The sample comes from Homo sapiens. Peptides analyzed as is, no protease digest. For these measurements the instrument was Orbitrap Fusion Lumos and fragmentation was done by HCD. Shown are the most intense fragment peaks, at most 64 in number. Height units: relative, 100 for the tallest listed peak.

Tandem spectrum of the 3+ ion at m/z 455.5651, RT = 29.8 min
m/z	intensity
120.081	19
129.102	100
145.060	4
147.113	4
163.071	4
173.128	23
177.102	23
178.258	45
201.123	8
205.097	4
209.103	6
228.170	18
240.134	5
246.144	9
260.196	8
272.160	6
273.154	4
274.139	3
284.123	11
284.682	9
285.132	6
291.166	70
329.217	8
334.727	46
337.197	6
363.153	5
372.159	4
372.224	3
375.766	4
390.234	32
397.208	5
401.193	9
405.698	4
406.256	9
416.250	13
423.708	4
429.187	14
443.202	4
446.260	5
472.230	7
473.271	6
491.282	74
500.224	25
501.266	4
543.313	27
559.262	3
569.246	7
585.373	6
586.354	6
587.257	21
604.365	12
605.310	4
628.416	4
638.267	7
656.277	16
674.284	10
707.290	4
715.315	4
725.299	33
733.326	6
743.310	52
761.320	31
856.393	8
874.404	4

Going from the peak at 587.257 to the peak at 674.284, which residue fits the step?
A difference of 87.027 is observed; it matches serine (S), residue mass 87.032.

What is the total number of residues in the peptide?
14 residues in total.

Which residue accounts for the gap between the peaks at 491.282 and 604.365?
Peak-to-peak difference 113.083; matches leucine or isoleucine (L/I), residue mass 113.084.

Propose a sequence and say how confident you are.
GSFHASSSLTVKSG - 99%

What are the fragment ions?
[(120.081, "F immonium"), (145.060, "b_2+"), (163.071, "y_2+"), (173.128, "int(SL-CO)"), (201.123, "int(SL)"), (209.103, "int(HA)"), (228.170, "int(VK)"), (246.144, "y_5++"), (273.154, "y_3-H2O+"), (274.139, "y_3-NH3+"), (285.132, "int(FH)"), (291.166, "y_3+"), (329.217, "int(TVK)"), (337.197, "y_7-H2O++"), (372.159, "b_8-H2O++"), (372.224, "y_4-H2O+"), (390.234, "y_4+"), (401.193, "a_4+"), (416.250, "int(TVKS)"), (429.187, "b_4+"), (443.202, "int(SFHA)"), (472.230, "a_5+"), (473.271, "y_5-H2O+"), (491.282, "y_5+"), (500.224, "b_5+"), (559.262, "a_6+"), (569.246, "b_6-H2O+"), (586.354, "y_6-H2O+"), (587.257, "b_6+"), (604.365, "y_6+"), (656.277, "b_7-H2O+"), (674.284, "b_7+"), (733.326, "a_8+"), (743.310, "b_8-H2O+"), (761.320, "b_8+"), (856.393, "b_9-H2O+"), (874.404, "b_9+")]